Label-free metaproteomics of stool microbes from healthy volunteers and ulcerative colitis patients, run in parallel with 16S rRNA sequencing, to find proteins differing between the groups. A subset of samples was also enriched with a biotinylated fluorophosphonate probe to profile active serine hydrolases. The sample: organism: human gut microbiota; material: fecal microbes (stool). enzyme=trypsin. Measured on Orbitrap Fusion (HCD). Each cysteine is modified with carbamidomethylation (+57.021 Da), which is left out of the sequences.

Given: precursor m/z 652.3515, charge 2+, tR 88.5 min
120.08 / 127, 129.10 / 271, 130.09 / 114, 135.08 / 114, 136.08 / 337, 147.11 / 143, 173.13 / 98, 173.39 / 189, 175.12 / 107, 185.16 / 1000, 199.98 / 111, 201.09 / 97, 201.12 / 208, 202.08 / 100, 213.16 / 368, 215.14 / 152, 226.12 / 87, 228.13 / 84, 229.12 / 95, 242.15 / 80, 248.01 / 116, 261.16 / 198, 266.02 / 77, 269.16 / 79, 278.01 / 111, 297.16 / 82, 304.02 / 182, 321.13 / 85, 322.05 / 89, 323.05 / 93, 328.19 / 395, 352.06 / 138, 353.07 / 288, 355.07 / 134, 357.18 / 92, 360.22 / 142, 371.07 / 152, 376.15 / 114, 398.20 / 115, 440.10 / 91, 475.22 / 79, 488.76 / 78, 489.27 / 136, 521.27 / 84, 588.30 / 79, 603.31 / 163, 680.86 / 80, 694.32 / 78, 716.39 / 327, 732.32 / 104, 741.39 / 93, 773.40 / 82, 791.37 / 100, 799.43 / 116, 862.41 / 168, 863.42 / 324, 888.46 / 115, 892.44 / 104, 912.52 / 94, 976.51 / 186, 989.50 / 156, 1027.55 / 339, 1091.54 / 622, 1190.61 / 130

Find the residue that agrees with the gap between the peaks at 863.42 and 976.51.
The separation is 113.09, consistent with leucine or isoleucine (L/I) at residue mass 113.08.

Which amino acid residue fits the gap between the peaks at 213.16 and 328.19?
The difference is 115.03, which corresponds to aspartate (D), residue mass 115.03.

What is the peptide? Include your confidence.
IVDLM(+15.99)LNEVNK
ID confidence: 0.99

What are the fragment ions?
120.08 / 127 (n/a), 129.10 / 271 (y1-H2O), 130.09 / 114 (y1-NH3), 135.08 / 114 (n/a), 136.08 / 337 (n/a), 147.11 / 143 (y1), 173.13 / 98 (n/a), 173.39 / 189 (n/a), 175.12 / 107 (n/a), 185.16 / 1000 (a2), 199.98 / 111 (n/a), 201.09 / 97 (n/a), 201.12 / 208 (internal-DL-CO), 202.08 / 100 (n/a), 213.16 / 368 (b2), 215.14 / 152 (n/a), 226.12 / 87 (n/a), 228.13 / 84 (internal-LN), 229.12 / 95 (internal-DL), 242.15 / 80 (n/a), 248.01 / 116 (n/a), 261.16 / 198 (y2), 266.02 / 77 (n/a), 269.16 / 79 (n/a), 278.01 / 111 (n/a), 297.16 / 82 (n/a), 304.02 / 182 (n/a), 321.13 / 85 (n/a), 322.05 / 89 (n/a), 323.05 / 93 (n/a), 328.19 / 395 (b3), 352.06 / 138 (n/a), 353.07 / 288 (n/a), 355.07 / 134 (n/a), 357.18 / 92 (internal-LNE), 360.22 / 142 (y3), 371.07 / 152 (n/a), 376.15 / 114 (internal-DLM(+15.99)), 398.20 / 115 (n/a), 440.10 / 91 (n/a), 475.22 / 79 (internal-VDLM(+15.99)), 488.76 / 78 (y8++), 489.27 / 136 (y4), 521.27 / 84 (n/a), 588.30 / 79 (b5), 603.31 / 163 (y5), 680.86 / 80 (n/a), 694.32 / 78 (n/a), 716.39 / 327 (y6), 732.32 / 104 (n/a), 741.39 / 93 (n/a), 773.40 / 82 (n/a), 791.37 / 100 (n/a), 799.43 / 116 (n/a), 862.41 / 168 (n/a), 863.42 / 324 (y7), 888.46 / 115 (n/a), 892.44 / 104 (n/a), 912.52 / 94 (n/a), 976.51 / 186 (y8), 989.50 / 156 (n/a), 1027.55 / 339 (y9-CH4SO), 1091.54 / 622 (y9), 1190.61 / 130 (y10)

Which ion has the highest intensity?
The peak at m/z 185.16 is the ion a2, which here means the first 2 residues (IV), charge 1+, minus CO.